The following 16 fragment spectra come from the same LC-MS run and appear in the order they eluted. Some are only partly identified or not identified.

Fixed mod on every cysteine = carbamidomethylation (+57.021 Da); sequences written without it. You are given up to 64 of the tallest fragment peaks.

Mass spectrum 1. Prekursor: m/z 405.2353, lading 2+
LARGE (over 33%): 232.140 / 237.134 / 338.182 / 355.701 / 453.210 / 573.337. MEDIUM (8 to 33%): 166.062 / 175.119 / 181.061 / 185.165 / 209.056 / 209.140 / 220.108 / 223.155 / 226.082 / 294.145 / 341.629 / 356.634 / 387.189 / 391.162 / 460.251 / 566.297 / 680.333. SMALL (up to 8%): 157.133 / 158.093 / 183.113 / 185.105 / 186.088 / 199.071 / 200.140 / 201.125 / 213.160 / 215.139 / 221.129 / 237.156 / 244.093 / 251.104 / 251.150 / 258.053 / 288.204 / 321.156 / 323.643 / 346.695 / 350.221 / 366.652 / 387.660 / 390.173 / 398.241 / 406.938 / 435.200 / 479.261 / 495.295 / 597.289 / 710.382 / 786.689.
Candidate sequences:
- VHIIDGR (0.99)
Fragment annotation: 158.09 is y_1-17 | 175.12 is y_1 | 209.14 is a_2 | 232.14 is y_2 | 237.13 is b_2 | 346.70 is y_6-18^2+ | 350.22 is b_3 | 355.70 is y_6^2+ | 460.25 is y_4 | 479.26 is int. HIID | 573.34 is y_5

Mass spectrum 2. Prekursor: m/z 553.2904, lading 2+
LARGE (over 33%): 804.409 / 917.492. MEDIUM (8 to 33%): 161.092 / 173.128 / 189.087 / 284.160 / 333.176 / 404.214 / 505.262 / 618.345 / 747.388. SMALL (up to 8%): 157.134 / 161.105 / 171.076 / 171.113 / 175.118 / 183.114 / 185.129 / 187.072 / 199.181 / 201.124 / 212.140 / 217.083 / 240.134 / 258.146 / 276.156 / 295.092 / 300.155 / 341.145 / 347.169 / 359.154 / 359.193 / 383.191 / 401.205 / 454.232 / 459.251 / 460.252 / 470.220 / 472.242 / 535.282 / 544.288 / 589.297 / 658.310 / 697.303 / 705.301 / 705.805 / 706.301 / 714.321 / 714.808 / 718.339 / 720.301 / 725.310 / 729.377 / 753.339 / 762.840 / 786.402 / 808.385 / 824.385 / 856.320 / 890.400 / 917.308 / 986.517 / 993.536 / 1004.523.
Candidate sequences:
- TSIGEITAGEK (0.99)
Fragment annotation: 161.09 is a_2 | 171.08 is b_2-18 | 171.11 is int. IG | 173.13 is int. SI-28 | 183.11 is int. SI-18 | 187.07 is int. GE | 189.09 is b_2 | 201.12 is int. SI | 258.15 is y_2-18 | 276.16 is y_2 | 284.16 is b_3-18 | 300.16 is int. IGE | 333.18 is y_3 | 359.15 is int. TAGE | 359.19 is b_4 | 401.21 is int. GEIT | 404.21 is y_4 | 459.25 is y_9^2+ | 470.22 is b_5-18 | 505.26 is y_5 | 544.29 is precursor-18^2+ | 618.35 is y_6 | 729.38 is y_7-18 | 747.39 is y_7 | 786.40 is y_8-18 | 804.41 is y_8 | 917.49 is y_9 | 986.52 is y_10-18 | 1004.52 is y_10

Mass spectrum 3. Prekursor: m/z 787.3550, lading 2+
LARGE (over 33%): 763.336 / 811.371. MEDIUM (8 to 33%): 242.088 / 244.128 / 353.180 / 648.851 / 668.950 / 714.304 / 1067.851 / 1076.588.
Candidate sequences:
- RAADYADPHEWDK (0.60)
- anything else (0.40)
Fragment annotation: 244.13 is y_2-18 | 714.30 is b_12^2+ | 763.34 is b_7 | 811.37 is y_6

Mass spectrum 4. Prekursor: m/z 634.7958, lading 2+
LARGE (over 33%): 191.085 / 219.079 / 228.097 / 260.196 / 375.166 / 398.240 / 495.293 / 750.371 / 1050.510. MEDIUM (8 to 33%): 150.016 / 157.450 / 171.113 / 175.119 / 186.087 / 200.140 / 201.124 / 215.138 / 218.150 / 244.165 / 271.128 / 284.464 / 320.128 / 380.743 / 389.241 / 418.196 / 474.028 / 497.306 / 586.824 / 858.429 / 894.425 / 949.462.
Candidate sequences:
- M[Oxidation]ATAQTMEELK (0.99)
Fragment annotation: 191.09 is a_2 | 219.08 is b_2 | 260.20 is y_2 | 320.13 is b_3 | 389.24 is y_3 | 750.37 is y_6 | 949.46 is y_8 | 1050.51 is y_9

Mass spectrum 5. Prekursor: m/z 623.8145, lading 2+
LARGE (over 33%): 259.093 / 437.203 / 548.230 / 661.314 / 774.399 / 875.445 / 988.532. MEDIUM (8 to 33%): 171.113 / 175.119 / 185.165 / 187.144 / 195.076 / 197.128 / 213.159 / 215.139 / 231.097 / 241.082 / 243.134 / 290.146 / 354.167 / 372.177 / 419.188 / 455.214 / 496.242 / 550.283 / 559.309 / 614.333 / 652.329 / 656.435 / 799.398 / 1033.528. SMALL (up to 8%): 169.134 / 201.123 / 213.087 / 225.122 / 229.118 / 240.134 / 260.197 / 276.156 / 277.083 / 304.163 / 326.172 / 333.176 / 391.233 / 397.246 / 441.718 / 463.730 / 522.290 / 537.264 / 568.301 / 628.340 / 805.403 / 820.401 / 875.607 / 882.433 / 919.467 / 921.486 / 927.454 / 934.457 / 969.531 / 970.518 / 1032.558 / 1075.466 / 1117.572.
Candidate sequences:
- EELTILEEDR (0.99)
Fragment annotation: 175.12 is y_1 | 187.14 is int. LT-28 | 197.13 is int. LT-18 | 215.14 is int. LT | 225.12 is int. EL-18 | 231.10 is a_2 | 241.08 is b_2-18 | 243.13 is int. EL | 259.09 is b_2 | 290.15 is y_2 | 354.17 is b_3-18 | 372.18 is b_3 | 419.19 is y_3 | 455.21 is b_4-18 | 548.23 is y_4 | 550.28 is y_9-18^2+ | 568.30 is b_5-18 | 661.31 is y_5 | 774.40 is y_6 | 875.45 is y_7 | 970.52 is y_8-18 | 988.53 is y_8 | 1117.57 is y_9

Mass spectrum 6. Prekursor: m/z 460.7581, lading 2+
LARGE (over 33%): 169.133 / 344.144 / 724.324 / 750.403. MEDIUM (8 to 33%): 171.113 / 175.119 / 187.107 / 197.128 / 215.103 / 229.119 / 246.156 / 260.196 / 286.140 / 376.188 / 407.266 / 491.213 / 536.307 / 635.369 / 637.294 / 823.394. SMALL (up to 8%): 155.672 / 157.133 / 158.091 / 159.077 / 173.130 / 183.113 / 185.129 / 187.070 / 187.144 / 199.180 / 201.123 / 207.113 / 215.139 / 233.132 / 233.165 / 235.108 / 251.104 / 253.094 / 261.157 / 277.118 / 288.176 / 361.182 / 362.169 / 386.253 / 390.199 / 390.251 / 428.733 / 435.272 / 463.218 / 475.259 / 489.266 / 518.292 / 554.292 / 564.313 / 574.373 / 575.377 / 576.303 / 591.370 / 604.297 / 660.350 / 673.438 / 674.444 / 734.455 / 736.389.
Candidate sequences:
- GLDVEFIK (0.99)
Fragment annotation: 171.11 is b_2 | 260.20 is y_2 | 286.14 is b_3 | 344.14 is int. DVE | 376.19 is int. VEF | 390.20 is int. EFI | 407.27 is y_3 | 491.21 is int. DVEF | 518.29 is y_4-18 | 536.31 is y_4 | 635.37 is y_5 | 750.40 is y_6

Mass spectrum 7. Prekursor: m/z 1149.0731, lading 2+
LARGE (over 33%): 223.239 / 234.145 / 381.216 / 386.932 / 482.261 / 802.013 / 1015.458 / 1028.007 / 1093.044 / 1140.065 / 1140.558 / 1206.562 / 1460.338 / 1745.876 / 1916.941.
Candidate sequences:
- LESFEEVSQRPQNTVATFSK (0.60)
- anything else (0.40)
Fragment annotation: 234.15 is y_2 | 381.22 is y_3 | 482.26 is y_4 | 1028.01 is y_18^2+ | 1140.07 is precursor-18^2+ | 1140.56 is precursor-17^2+ | 1916.94 is b_17

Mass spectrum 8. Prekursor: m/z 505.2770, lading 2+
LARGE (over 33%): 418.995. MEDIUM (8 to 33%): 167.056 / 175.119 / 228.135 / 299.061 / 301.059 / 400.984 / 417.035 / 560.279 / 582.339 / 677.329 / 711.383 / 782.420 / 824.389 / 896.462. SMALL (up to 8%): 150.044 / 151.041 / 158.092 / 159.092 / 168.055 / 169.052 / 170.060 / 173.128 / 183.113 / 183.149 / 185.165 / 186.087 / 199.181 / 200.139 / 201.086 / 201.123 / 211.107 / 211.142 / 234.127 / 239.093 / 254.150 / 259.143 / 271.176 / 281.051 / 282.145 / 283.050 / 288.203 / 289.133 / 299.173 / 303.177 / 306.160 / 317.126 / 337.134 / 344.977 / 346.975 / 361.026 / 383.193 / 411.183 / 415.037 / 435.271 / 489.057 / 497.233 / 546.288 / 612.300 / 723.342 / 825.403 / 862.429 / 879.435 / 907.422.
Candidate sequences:
- LNAEFFIR (0.99)
Fragment annotation: 158.09 is y_1-17 | 175.12 is y_1 | 200.14 is a_2 | 211.11 is b_2-17 | 228.14 is b_2 | 271.18 is a_3 | 282.15 is b_3-17 | 288.20 is y_2 | 299.17 is b_3 | 411.18 is b_4-17 | 435.27 is y_3 | 582.34 is y_4 | 711.38 is y_5 | 782.42 is y_6 | 879.44 is y_7-17 | 896.46 is y_7

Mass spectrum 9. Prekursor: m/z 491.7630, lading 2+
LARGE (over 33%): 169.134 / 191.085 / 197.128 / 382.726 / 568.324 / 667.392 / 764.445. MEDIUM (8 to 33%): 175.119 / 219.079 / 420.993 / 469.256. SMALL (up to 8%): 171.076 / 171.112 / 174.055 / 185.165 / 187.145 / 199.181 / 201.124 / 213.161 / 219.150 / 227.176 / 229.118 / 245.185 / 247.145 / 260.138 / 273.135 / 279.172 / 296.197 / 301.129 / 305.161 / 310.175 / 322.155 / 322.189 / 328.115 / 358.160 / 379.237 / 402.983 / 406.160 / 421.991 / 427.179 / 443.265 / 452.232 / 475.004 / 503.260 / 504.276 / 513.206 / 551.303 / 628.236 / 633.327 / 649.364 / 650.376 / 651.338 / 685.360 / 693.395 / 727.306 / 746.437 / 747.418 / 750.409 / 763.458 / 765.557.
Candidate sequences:
- SMPVVFFR (0.99)
Fragment annotation: 169.13 is int. PV-28 | 175.12 is y_1 | 191.09 is a_2 | 197.13 is int. PV | 219.08 is b_2 | 219.15 is int. VF-28 | 247.15 is int. VF | 296.20 is int. PVV | 305.16 is y_2-17 | 322.19 is y_2 | 382.73 is y_6^2+ | 443.27 is int. PVVF | 452.23 is y_3-17 | 469.26 is y_3 | 551.30 is y_4-17 | 568.32 is y_4 | 667.39 is y_5 | 747.42 is y_6-17 | 764.45 is y_6

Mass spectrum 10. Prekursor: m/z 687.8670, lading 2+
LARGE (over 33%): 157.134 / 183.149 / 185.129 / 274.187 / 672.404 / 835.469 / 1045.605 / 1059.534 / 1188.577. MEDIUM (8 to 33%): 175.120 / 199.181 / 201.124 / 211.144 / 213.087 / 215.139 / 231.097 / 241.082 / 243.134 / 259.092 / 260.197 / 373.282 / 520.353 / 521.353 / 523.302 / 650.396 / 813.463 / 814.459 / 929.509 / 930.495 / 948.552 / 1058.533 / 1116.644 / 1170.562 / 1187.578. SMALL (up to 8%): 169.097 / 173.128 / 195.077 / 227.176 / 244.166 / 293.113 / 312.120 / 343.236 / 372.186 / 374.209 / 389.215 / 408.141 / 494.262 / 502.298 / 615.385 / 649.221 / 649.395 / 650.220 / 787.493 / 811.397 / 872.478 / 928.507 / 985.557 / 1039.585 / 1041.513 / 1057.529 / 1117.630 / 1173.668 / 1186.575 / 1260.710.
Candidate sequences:
- EEAPIYGILDVR (0.99)
Fragment annotation: 175.12 is y_1 | 231.10 is a_2 | 241.08 is b_2-18 | 259.09 is b_2 | 274.19 is y_2 | 312.12 is b_3-18 | 372.19 is y_3-17 | 374.21 is int. PIY | 389.22 is y_3 | 502.30 is y_4 | 523.30 is y_9^2+ | 615.39 is y_5 | 672.40 is y_6 | 835.47 is y_7 | 948.55 is y_8 | 1045.61 is y_9 | 1116.64 is y_10

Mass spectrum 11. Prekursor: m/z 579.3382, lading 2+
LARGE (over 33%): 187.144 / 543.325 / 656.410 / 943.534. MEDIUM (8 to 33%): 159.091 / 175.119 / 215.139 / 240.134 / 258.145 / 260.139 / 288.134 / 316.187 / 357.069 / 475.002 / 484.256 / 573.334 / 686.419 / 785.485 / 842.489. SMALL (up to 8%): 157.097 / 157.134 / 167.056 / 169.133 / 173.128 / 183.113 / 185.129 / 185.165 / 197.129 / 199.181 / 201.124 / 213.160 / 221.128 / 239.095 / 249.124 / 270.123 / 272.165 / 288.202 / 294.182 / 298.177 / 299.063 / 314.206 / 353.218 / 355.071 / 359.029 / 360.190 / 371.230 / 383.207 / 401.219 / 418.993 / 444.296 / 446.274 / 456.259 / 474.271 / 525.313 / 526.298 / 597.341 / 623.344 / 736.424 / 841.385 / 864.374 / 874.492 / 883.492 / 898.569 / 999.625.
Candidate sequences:
- TLTWLPSLAR (0.99)
Fragment annotation: 157.13 is int. LA-28 | 159.09 is immonium W | 173.13 is int. SL-28 | 175.12 is y_1 | 183.11 is int. SL-18 | 185.13 is int. LA | 187.14 is a_2 | 197.13 is b_2-18 | 201.12 is int. SL | 215.14 is b_2 | 260.14 is int. TW-28 | 270.12 is int. TW-18 | 272.17 is y_5^2+ | 288.13 is int. TW | 298.18 is b_3-18 | 316.19 is b_3 | 383.21 is int. LTW-18 | 401.22 is int. LTW | 446.27 is y_4 | 484.26 is b_4-18 | 525.31 is y_5-18 | 526.30 is y_5-17 | 543.33 is y_5 | 597.34 is b_5-18 | 656.41 is y_6 | 842.49 is y_7 | 943.53 is y_8

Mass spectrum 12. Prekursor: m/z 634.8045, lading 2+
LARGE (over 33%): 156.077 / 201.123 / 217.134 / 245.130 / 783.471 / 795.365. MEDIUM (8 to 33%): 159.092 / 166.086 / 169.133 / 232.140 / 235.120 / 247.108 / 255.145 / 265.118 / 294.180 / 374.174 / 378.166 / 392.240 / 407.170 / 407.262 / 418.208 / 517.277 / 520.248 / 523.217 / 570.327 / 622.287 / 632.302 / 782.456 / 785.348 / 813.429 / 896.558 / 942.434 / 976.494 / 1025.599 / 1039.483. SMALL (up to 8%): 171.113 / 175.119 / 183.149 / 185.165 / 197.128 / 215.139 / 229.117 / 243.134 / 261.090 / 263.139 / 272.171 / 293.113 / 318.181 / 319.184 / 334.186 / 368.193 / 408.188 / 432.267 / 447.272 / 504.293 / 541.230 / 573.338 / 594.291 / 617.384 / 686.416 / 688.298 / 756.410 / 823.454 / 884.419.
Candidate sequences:
- EYYGWYLFK (0.90)
Fragment annotation: 159.09 is immonium W | 265.12 is a_2 | 293.11 is b_2 | 294.18 is y_2 | 407.26 is y_3 | 570.33 is y_4 | 756.41 is y_5 | 813.43 is y_6 | 976.49 is y_7
Likely co-fragmented peptide: LMELPIIIDGR/2 at m/z 635.37, with 175.12 is y_1 | 232.14 is y_2 | 245.13 is b_2 | 374.17 is b_3 | 573.34 is y_5 | 686.42 is y_6 | 783.47 is y_7 | 896.56 is y_8 | 1025.60 is y_9

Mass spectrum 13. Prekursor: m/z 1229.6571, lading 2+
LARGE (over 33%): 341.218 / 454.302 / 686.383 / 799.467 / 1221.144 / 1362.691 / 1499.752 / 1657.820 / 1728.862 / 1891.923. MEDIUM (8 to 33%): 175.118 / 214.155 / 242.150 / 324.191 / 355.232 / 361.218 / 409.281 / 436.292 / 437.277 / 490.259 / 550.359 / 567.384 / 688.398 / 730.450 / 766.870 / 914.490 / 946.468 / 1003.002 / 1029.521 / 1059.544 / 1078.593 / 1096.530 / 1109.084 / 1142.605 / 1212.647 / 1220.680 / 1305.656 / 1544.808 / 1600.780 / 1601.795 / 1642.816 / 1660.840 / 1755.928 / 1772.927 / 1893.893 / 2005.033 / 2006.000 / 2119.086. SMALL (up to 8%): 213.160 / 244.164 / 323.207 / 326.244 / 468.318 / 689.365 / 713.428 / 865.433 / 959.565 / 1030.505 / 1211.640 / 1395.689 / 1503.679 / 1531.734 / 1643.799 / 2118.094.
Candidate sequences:
- QIVLIYAGTHGYLDDIPVESVR (0.99)
Fragment annotation: 175.12 is y_1 | 213.16 is int. IV | 214.16 is a_2 | 242.15 is b_2 | 323.21 is b_3-18 | 324.19 is b_3-17 | 326.24 is int. IVL | 341.22 is b_3 | 361.22 is y_3 | 436.29 is b_4-18 | 437.28 is b_4-17 | 454.30 is b_4 | 490.26 is y_4 | 550.36 is b_5-17 | 567.38 is b_5 | 686.38 is y_6 | 713.43 is b_6-17 | 730.45 is b_6 | 799.47 is y_7 | 914.49 is y_8 | 946.47 is y_17^2+ | 959.57 is b_9 | 1003.00 is y_18^2+ | 1029.52 is y_9 | 1059.54 is y_19^2+ | 1078.59 is b_10-18 | 1109.08 is y_20^2+ | 1142.61 is y_10 | 1221.14 is precursor-17^2+ | 1305.66 is y_11 | 1362.69 is y_12 | 1499.75 is y_13 | 1544.81 is b_14 | 1600.78 is y_14 | 1601.80 is y_14 isotope | 1642.82 is b_15-17 | 1657.82 is y_15 | 1728.86 is y_16 | 1772.93 is b_16 | 1891.92 is y_17 | 2005.03 is y_18 | 2118.09 is y_19 | 2119.09 is y_19 isotope

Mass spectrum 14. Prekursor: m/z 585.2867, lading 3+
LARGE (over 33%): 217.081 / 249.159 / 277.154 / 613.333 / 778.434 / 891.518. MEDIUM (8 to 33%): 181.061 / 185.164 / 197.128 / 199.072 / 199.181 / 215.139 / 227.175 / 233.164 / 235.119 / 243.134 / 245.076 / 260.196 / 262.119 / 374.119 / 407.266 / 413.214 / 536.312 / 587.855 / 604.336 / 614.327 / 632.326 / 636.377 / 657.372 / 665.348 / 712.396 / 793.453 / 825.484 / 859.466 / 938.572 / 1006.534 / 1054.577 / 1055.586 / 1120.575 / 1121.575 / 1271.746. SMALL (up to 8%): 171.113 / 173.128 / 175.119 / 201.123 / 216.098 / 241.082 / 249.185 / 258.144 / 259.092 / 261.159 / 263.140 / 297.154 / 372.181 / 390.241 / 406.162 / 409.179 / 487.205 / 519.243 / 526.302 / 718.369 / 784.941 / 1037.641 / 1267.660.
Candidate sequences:
- DEELFNFFVSLHEK (0.99)
Fragment annotation: 217.08 is a_2 | 245.08 is b_2 | 258.14 is y_2-18 | 374.12 is b_3 | 413.21 is y_3 | 487.21 is b_4 | 519.24 is int. EELF | 526.30 is y_4 | 613.33 is y_5 | 712.40 is y_6 | 859.47 is y_7 | 1006.53 is y_8 | 1120.58 is y_9 | 1121.58 is y_9 isotope | 1267.66 is y_10
Likely co-fragmented peptide: IYLLEEFLK/2 at m/z 584.34, with 260.20 is y_2 | 277.15 is b_2 | 390.24 is b_3 | 407.27 is y_3 | 665.35 is y_5 | 778.43 is y_6 | 891.52 is y_7 | 1054.58 is y_8

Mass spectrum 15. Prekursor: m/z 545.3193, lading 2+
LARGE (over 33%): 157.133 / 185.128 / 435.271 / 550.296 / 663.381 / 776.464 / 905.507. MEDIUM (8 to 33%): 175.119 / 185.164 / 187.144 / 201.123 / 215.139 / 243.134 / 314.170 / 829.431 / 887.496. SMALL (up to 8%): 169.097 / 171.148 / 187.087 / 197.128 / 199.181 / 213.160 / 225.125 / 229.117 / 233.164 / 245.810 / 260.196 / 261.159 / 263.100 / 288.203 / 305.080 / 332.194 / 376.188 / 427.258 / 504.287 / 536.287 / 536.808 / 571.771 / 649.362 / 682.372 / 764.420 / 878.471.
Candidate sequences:
- ALELLDFLR (0.99)
Fragment annotation: 157.13 is a_2 | 175.12 is y_1 | 185.13 is b_2 | 201.12 is int. LD-28 | 215.14 is int. LE-28 | 225.13 is int. LE-18 | 229.12 is int. LD | 233.16 is int. FL-28 | 243.13 is int. LE | 261.16 is int. FL | 263.10 is int. DF | 288.20 is y_2 | 314.17 is b_3 | 332.19 is y_5^2+ | 376.19 is int. LDF | 427.26 is b_4 | 435.27 is y_3 | 536.81 is precursor-17^2+ | 550.30 is y_4 | 663.38 is y_5 | 776.46 is y_6 | 887.50 is y_7-18 | 905.51 is y_7

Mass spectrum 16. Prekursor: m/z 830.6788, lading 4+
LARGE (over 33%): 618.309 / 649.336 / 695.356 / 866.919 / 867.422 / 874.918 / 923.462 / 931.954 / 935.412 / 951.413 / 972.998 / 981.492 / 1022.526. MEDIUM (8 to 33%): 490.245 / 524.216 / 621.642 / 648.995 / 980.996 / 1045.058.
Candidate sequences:
- HEDTIVQRPAEIPMDLVVLVLGM[Oxidation]EPSEGTK (0.85)
- HEDTIVQRPAEIPM[Oxidation]DLVVLVLGMEPSEGTK (0.05)
Too few site-determining ions to place the modification firmly.
Fragment annotation (top candidate): 490.25 is b_8^2+ | 618.31 is y_6 | 649.00 is b_17^3+ | 695.36 is b_12^2+ | 866.92 is b_15^2+ | 867.42 is b_15^2+ isotope | 923.46 is b_16^2+ | 951.41 is y_9 | 973.00 is b_17^2+ | 1022.53 is b_18^2+

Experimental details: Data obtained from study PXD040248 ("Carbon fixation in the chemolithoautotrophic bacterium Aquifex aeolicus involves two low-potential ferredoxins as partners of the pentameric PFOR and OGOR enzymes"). Sample species: Aquifex aeolicus. Shotgun proteomic profiling of the chemolithoautotrophic hyperthermophile Aquifex aeolicus grown on hydrogen, thiosulfate and CO2, to check which carbon fixation enzymes (reverse TCA cycle, putative Wood-Ljungdahl-like pathway) are produced. These two runs are duplicate total-protein extracts prepared with the S-Trap method; there is no experimental contrast. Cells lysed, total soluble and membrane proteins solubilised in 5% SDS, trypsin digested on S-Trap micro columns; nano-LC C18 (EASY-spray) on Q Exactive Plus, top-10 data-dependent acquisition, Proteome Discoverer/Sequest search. Recorded for this sample: strain: VF5; material: cells; medium: SME mineral medium with thiosulfate under H2/CO2; time: late exponential phase; extract: total protein extract (5% SDS), S-Trap digestion. Enzymatic digestion was performed using trypsin. Fragmentation by HCD.